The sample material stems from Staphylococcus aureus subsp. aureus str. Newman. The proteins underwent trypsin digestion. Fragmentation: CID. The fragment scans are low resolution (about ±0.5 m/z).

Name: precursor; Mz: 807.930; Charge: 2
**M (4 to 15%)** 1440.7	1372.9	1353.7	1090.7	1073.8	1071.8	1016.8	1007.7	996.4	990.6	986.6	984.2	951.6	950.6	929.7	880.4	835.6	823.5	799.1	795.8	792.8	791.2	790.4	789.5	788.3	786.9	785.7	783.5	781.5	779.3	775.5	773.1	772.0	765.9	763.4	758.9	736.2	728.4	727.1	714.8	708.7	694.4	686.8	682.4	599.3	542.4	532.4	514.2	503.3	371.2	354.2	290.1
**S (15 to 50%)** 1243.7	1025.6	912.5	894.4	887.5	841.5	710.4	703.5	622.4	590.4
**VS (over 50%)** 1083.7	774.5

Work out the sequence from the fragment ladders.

The precursor's neutral mass is 1613.845 Da, given m/z 807.930 and charge 2+.

y-ion ladder, read starting at the C-terminus, from H2O plus a proton (19.018):
y 503.3: +484.3 = unidentified residues
y 590.4: +87.1 = S
y 703.5: +113.1 = L/I
y 774.5: +71.0 = A
y 887.5: +113.0 = L/I
y 986.6: +99.1 = V
y 1083.7: +97.1 = P
y 1243.7: +160.0 = C(+57.02)
y 1372.9: +129.2 = E
Going from the last y ion to the whole peptide (MH+): 242.0 = possibly E + L/I, or K/Q + N

For the b series, read from the N-terminus and start from a proton (1.007):
b 532.4: +531.4 = unidentified residues
b 728.4: +196.0 = possibly P + V
b 841.5: +113.1 = L/I
b 912.5: +71.0 = A
b 1025.6: +113.1 = L/I
b 1353.7: +328.1 = unidentified residues
b 1440.7: +87.0 = S
Last b ion to whole peptide (MH+, less water): 156.1 = R

Given the precursor mass, the b ion at 1353.7 and the y ion at 503.3 break bonds that are 241.1 apart: possibly K/Q + L/I

What the steps support is [gap 242.0]EC(cam)PVLALS[gap 241.1]SR; they leave the rest open. Each L may be isoleucine.

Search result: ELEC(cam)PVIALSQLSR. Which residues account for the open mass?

The gap of 242.0 is EL, calculated 242.127.
The gap of 241.1 is QL, calculated 241.143.
The peptide's calculated mass is 1613.845 Da.

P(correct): 0.99
Ions assigned: 354.2 b3-H2O+ | 503.3 y4+ | 514.2 b4-H2O+ | 532.4 b4+ | 542.4 y10++ | 590.4 y5+ | 622.4 y11++ | 703.5 y6+ | 710.4 b6-H2O+ | 728.4 b6+ | 774.5 y7+ | 775.5 y7+ iso1 | 799.1 p-H2O++ | 823.5 b7-H2O+ | 841.5 b7+ | 887.5 y8+ | 894.4 b8-H2O+ | 912.5 b8+ | 986.6 y9+ | 1007.7 b9-H2O+ | 1025.6 b9+ | 1083.7 y10+ | 1243.7 y11+ | 1353.7 b12+ | 1372.9 y12+ | 1440.7 b13+